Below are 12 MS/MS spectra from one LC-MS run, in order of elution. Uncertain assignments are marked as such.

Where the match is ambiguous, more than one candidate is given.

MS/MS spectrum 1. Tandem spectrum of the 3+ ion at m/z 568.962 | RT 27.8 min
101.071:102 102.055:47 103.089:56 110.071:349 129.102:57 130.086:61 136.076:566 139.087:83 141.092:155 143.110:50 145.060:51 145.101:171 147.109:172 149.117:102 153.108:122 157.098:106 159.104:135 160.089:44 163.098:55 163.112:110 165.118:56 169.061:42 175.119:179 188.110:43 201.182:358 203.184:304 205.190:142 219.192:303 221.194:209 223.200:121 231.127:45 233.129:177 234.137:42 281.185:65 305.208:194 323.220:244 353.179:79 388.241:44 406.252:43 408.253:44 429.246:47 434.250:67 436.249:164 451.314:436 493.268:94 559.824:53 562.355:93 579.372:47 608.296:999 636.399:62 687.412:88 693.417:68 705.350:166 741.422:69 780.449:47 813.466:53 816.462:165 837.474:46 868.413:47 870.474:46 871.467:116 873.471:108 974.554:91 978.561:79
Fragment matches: 101.071 is imm(Q), 136.076 is imm(Y), 408.253 is a_1, 436.249 is b_1, 451.314 is y_1, 493.268 is b_2, 562.355 is y_2-NH3, 579.372 is y_2, 608.296 is b_3, 636.399 is y_3, 693.417 is y_4, 705.350 is b_4, 780.449 is y_5, 837.474 is y_6, 868.413 is b_5
ID: [iTRAQ8plex]-MGDPYGSGGQK[iTRAQ8plex] - 99%
Measured neutral mass: 1703.864 Da
Cleavage: one end was not made by the enzyme
Order not shown by the fragments: none

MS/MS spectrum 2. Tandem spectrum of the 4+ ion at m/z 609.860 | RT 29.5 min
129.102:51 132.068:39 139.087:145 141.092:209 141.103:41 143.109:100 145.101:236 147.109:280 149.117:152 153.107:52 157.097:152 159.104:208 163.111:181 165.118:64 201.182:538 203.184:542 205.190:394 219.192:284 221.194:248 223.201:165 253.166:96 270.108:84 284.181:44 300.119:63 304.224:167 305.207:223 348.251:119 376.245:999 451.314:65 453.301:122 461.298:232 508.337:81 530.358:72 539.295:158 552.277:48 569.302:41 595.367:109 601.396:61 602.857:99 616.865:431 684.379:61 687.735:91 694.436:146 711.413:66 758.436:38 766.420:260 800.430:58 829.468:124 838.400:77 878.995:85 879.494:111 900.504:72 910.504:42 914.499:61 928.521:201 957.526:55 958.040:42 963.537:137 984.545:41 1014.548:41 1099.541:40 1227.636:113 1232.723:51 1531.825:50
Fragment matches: 270.108 is int PGD, 300.119 is int PSD, 348.251 is a_1, 376.245 is b_1, 451.314 is y_1, 453.301 is b_3(2+), 508.337 is y_2, 569.302 is int PSDLR, 595.367 is y_3, 602.857 is b_6(2+), 616.865 is y_9(2+), 687.735 is y_14(3+), 694.436 is y_4, 766.420 is y_12(2+), 829.468 is int PK[iTRAQ8plex]PSD, 963.537 is y_7, 984.545 is b_14-H2O(2+), 1232.723 is y_9, 1531.825 is y_12
ID: [iTRAQ8plex]-APK[iTRAQ8plex]PSDLRPGDVSGK[iTRAQ8plex] - 99%
Measured neutral mass: 2435.411 Da
Cleavage: one end was not made by the enzyme
Order not shown by the fragments: P2-K3, P4-D6, L7-R8, P9-D11

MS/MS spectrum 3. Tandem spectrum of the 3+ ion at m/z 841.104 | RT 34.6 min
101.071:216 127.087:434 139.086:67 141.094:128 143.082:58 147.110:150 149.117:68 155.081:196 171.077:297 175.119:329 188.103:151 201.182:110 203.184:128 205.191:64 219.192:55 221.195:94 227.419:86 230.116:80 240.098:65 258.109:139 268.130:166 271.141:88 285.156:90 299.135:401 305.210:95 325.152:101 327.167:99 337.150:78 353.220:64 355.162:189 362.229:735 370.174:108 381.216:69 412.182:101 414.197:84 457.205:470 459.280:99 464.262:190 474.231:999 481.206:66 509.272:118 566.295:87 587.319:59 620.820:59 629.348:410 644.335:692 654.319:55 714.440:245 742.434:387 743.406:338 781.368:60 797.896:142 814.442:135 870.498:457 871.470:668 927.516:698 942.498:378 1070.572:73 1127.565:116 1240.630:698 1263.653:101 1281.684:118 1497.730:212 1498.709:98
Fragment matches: 101.071 is imm(Q), 127.087 is int GP-CO, 143.082 is int P[Oxidation]G-CO, 155.081 is int GP, 171.077 is int P[Oxidation]G, 175.119 is y_1, 240.098 is int P[Oxidation]GS-H2O, 258.109 is int P[Oxidation]GS, 268.130 is int PP[Oxidation]G, 285.156 is y_5-H2O(2+), 299.135 is int P[Oxidation]GQ, 325.152 is int GPP[Oxidation]G, 355.162 is int PP[Oxidation]GS, 362.229 is b_1, 370.174 is int P[Oxidation]GQA, 381.216 is int PP[Oxidation]GL, 457.205 is y_4-NH3, 459.280 is b_2, 474.231 is y_4, 509.272 is int PP[Oxidation]GLQ, 566.295 is int PP[Oxidation]GLQG, 587.319 is y_5, 620.820 is y_13(2+), 629.348 is b_4, 644.335 is y_6, 714.440 is a_5, 742.434 is b_5, 743.406 is y_7, 797.896 is y_17(2+), 814.442 is y_8, 870.498 is b_6, 871.470 is y_9, 927.516 is b_7, 942.498 is y_10, 1070.572 is y_11, 1127.565 is y_12, 1240.630 is y_13, 1263.653 is b_11-H2O, 1281.684 is b_11, 1497.730 is y_16
ID: [iTRAQ8plex]-GPP[Oxidation]GLQGPP[Oxidation]GSP[Oxidation]GQAGAVGIP[Oxidation]GER - 70%
Measured neutral mass: 2520.290 Da

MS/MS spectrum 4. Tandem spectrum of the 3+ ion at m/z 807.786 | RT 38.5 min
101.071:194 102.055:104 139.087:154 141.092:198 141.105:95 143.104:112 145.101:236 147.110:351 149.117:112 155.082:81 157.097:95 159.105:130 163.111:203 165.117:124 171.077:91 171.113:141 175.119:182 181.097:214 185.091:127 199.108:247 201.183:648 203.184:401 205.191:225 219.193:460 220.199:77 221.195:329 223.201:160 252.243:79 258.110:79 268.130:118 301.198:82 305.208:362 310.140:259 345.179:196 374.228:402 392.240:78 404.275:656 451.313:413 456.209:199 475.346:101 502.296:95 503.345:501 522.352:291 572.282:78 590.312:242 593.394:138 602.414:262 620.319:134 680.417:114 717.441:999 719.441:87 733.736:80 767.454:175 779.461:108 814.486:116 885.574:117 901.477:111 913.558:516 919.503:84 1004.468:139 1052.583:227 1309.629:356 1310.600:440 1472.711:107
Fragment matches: 101.071 is imm(Q), 102.055 is imm(E), 305.208 is intact tag, 404.275 is b_1, 451.313 is y_1, 475.346 is a_2, 503.345 is b_2, 522.352 is y_2, 593.394 is y_3, 602.414 is b_3, 680.417 is y_4, 717.441 is b_4, 767.454 is y_5, 814.486 is b_5, 913.558 is b_6, 1052.583 is y_8
ID: [iTRAQ8plex]-VVVDPVPTEQPSTSSAAK[iTRAQ8plex] picked at isotope +1 - 98%
Measured neutral mass: 2420.336 Da (M+1 peak)
Order not shown by the fragments: P7-Q10, P11-T13

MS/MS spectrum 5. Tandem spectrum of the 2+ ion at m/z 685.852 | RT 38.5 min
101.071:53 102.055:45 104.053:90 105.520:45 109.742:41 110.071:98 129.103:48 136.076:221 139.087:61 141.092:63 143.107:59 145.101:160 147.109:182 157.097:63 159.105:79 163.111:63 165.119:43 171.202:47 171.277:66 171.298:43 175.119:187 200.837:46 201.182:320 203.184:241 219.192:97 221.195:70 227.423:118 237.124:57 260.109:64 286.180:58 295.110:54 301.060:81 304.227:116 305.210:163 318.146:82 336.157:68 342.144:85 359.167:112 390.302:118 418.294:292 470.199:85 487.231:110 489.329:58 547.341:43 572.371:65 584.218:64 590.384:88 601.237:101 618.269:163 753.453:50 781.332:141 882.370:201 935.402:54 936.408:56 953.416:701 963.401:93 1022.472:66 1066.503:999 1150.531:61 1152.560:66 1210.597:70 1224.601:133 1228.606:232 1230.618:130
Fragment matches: 101.071 is imm(Q), 104.053 is imm(M), 136.076 is imm(Y), 175.119 is y_1, 318.146 is int ATY-H2O, 336.157 is int ATY, 342.144 is y_3-NH3, 359.167 is y_3, 390.302 is a_1, 418.294 is b_1, 470.199 is y_4-NH3, 487.231 is y_4, 489.329 is b_2, 572.371 is b_3-H2O, 590.384 is b_3, 601.237 is y_5-NH3, 618.269 is y_5, 753.453 is b_4, 781.332 is y_6, 882.370 is y_7, 935.402 is y_8-H2O, 936.408 is y_8-H2O+i, 953.416 is y_8
ID: [iTRAQ8plex]-IATYMQS[Dehydrated]DR - 50%; alternatively [iTRAQ8plex]-IATYMQSD[Dehydrated]R - 40%
Measured neutral mass: 1369.689 Da

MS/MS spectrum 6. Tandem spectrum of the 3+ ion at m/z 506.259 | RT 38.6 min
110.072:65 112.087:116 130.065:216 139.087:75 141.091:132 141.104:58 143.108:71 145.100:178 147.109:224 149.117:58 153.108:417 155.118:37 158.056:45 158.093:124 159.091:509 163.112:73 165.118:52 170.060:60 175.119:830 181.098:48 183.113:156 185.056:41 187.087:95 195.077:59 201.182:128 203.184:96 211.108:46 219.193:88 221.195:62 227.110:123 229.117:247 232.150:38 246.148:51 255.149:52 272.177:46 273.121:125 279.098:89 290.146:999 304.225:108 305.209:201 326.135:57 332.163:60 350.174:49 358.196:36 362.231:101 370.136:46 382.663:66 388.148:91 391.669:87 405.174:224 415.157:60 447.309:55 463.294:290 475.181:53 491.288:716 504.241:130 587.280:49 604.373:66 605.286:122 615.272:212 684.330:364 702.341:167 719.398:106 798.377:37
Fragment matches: -
ID: not identified
Measured neutral mass: 1515.755 Da

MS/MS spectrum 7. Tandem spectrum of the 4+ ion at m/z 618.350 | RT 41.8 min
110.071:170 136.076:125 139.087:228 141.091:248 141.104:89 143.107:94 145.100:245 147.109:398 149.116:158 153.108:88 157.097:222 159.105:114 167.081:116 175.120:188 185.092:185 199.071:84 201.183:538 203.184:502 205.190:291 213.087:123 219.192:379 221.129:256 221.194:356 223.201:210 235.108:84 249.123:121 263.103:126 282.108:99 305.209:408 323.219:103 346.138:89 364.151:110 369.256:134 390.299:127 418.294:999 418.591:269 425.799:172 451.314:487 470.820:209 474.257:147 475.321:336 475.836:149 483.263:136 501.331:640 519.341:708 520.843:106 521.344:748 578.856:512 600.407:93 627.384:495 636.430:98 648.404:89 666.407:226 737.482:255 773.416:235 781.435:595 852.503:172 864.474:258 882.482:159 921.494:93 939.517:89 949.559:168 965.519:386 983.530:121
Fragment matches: 157.097 is int SP-CO, 167.081 is int SP-H2O, 185.092 is int SP, 213.087 is int PN[Deamidated], 221.129 is int TF-CO, 235.108 is int FS, 249.123 is int TF, 263.103 is int FD, 305.209 is intact tag, 390.299 is a_1, 418.294 is b_1, 418.591 is y_6(3+), 451.314 is y_1, 470.820 is y_3(2+), 501.331 is b_2-H2O, 519.341 is b_2, 521.344 is y_4(2+), 578.856 is y_5(2+), 627.384 is y_6(2+), 648.404 is b_3-H2O, 666.407 is b_3, 781.435 is b_4, 864.474 is b_5-H2O, 882.482 is b_5, 965.519 is b_6-H2O, 983.530 is b_6
ID: [iTRAQ8plex]-LTFDTTFSPN[Deamidated]TGK[iTRAQ8plex]K[iTRAQ8plex] - 98%
Measured neutral mass: 2469.371 Da
Order not shown by the fragments: F7-S8, G12-K13

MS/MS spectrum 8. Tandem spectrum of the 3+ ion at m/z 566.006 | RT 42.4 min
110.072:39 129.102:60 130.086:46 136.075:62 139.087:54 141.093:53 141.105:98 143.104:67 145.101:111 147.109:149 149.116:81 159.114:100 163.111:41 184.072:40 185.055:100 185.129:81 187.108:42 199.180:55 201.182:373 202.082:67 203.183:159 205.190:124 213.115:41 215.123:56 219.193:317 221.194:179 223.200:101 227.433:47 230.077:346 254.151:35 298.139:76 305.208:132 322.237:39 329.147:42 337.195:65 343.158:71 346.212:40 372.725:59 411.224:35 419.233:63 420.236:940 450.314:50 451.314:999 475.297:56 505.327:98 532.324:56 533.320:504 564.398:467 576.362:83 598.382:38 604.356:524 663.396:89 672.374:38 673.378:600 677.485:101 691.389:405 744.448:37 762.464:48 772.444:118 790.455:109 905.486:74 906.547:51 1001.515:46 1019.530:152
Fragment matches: 185.129 is int LA, 187.108 is int SV, 202.082 is int N[Deamidated]N-CO, 230.077 is int N[Deamidated]N, 305.208 is intact tag, 343.158 is int N[Deamidated]NL, 420.236 is b_1, 451.314 is y_1, 505.327 is a_2, 533.320 is b_2, 564.398 is y_2, 576.362 is a_3, 604.356 is b_3, 663.396 is a_4, 673.378 is b_4-H2O, 677.485 is y_3, 691.389 is b_4, 762.464 is a_5, 772.444 is b_5-H2O, 790.455 is b_5, 905.486 is b_6, 906.547 is y_5, 1001.515 is b_7-H2O, 1019.530 is b_7
ID: [iTRAQ8plex]-DLASVN[Deamidated]NLLK[iTRAQ8plex] - 85%; alternatively [iTRAQ8plex]-DLASVNN[Deamidated]LLK[iTRAQ8plex] - 10%
Measured neutral mass: 1694.996 Da
Order not shown by the fragments: none

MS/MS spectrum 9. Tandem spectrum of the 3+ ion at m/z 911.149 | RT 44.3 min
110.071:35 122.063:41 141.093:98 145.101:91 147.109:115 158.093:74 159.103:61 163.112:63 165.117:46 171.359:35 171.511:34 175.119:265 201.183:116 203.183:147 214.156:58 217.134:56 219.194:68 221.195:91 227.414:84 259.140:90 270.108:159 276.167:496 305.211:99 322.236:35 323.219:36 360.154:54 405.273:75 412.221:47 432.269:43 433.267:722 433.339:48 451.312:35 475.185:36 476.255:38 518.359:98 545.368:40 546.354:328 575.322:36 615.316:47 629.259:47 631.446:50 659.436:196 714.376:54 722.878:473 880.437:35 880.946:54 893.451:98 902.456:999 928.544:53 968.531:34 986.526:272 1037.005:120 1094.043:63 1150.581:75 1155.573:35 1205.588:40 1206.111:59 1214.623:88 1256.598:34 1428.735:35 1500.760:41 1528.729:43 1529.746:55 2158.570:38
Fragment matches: 158.093 is y_1-NH3, 175.119 is y_1, 259.140 is y_2-NH3, 270.108 is int PGD, 276.167 is y_2, 305.211 is intact tag, 360.154 is int DPF, 405.273 is a_1, 412.221 is int PSQV, 433.267 is b_1, 475.185 is int DPFD, 476.255 is y_4, 518.359 is a_2, 546.354 is b_2, 575.322 is y_5, 629.259 is int PGDPFD, 631.446 is a_3, 659.436 is b_3, 714.376 is y_13-NH3(2+), 722.878 is y_13(2+), 893.451 is y_16-H2O(2+), 902.456 is y_16(2+), 928.544 is b_6, 968.531 is y_9-H2O, 986.526 is y_9, 1037.005 is y_19(2+)
ID: [iTRAQ8plex]-QILPGDPFDNTSRPSQVVAETR - 90%
Measured neutral mass: 2730.425 Da
Cleavage: one end was not made by the enzyme
Order not shown by the fragments: P4-D6, P7-D9, N10-R13, P14-V17, A19-E20

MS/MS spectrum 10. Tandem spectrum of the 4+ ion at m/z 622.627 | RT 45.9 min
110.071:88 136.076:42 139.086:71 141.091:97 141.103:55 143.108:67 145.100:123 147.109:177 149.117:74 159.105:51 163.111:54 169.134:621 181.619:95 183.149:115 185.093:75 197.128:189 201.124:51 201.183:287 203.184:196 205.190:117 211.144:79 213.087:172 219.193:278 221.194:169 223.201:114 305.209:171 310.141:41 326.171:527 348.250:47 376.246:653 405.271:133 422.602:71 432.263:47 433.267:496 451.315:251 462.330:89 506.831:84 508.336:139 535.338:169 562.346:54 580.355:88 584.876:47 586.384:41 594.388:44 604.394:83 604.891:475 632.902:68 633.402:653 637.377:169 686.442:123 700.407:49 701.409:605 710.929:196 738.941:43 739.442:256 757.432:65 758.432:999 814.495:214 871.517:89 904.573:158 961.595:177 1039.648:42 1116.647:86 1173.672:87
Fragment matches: 305.209 is intact tag, 326.171 is int PLD, 348.250 is a_1, 376.246 is b_1, 422.602 is y_5(3+), 451.315 is y_1, 535.338 is y_3(2+), 584.876 is y_4(2+), 586.384 is b_3, 633.402 is y_5(2+), 637.377 is y_2, 701.409 is b_4, 739.442 is y_7(2+), 814.495 is b_5
ID: [iTRAQ8plex]-APLDIPVPDPVK[iTRAQ8plex]E[Carbamidomethyl]K[iTRAQ8plex] - 50%; alternatively [iTRAQ8plex]-APLDIPVPD[Carbamidomethyl]PVK[iTRAQ8plex]EK[iTRAQ8plex] - 15%
Measured neutral mass: 2486.479 Da

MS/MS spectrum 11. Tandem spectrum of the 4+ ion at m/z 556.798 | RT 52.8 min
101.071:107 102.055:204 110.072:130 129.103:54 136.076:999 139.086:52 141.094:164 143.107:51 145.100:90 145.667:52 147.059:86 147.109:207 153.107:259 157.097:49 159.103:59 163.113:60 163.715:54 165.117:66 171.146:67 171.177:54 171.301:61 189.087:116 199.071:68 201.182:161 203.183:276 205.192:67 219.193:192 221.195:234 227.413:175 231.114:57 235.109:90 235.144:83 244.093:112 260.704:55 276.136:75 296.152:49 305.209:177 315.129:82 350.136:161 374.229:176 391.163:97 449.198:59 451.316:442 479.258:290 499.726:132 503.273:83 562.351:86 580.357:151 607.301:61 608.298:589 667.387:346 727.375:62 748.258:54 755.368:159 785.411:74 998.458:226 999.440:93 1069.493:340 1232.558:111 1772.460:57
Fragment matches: 101.071 is imm(Q), 102.055 is imm(E), 136.076 is imm(Y), 235.109 is int AY, 244.093 is int QD, 276.136 is int FQ, 315.129 is int QDA, 350.136 is int DAY, 391.163 is int FQD, 451.316 is y_1, 479.258 is b_1, 562.351 is y_2-H2O, 580.357 is y_2, 608.298 is b_2, 667.387 is y_3, 727.375 is a_3, 755.368 is b_3, 998.458 is b_5, 1069.493 is b_6, 1232.558 is b_7
ID: [iTRAQ8plex]-C[Propionamide]EFQDAYVLLSEK[iTRAQ8plex] - 90%
Measured neutral mass: 2223.163 Da
Order not shown by the fragments: Q4-D5, V8-L10

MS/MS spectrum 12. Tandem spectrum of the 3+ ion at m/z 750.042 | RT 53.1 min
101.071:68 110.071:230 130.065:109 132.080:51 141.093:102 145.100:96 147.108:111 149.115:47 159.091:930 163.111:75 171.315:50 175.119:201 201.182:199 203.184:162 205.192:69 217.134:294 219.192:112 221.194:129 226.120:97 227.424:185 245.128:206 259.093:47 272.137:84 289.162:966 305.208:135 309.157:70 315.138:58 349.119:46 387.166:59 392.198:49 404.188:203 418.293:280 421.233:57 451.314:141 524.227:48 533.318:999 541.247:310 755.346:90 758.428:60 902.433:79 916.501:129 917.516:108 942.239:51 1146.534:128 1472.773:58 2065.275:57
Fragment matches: 101.071 is imm(Q), 110.071 is imm(H), 159.091 is imm(W), 175.119 is y_1, 217.134 is int PF-CO, 226.120 is int PQ, 245.128 is int PF, 272.137 is y_2-NH3, 289.162 is y_2, 387.166 is y_3-NH3, 392.198 is int PFF, 404.188 is y_3, 418.293 is b_1, 524.227 is y_4-NH3, 533.318 is b_2, 541.247 is y_4, 755.346 is y_6, 758.428 is b_4, 916.501 is b_6, 1146.534 is y_9
ID: [iTRAQ8plex]-IDPQTGWPFFVDHN[Deamidated]NR - 98%
Measured neutral mass: 2247.104 Da
Order not shown by the fragments: P3-Q4, T5-G6, P8-F10, V11-D12

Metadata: The sample was obtained from Capra hircus. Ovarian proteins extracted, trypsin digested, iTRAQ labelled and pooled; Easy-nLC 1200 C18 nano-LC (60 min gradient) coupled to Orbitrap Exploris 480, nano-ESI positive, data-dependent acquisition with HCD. Recorded for this sample: strain: Anhui white goat; material: ovary; itraq mix: prepubertal and pubertal ovaries. Digest: trypsin.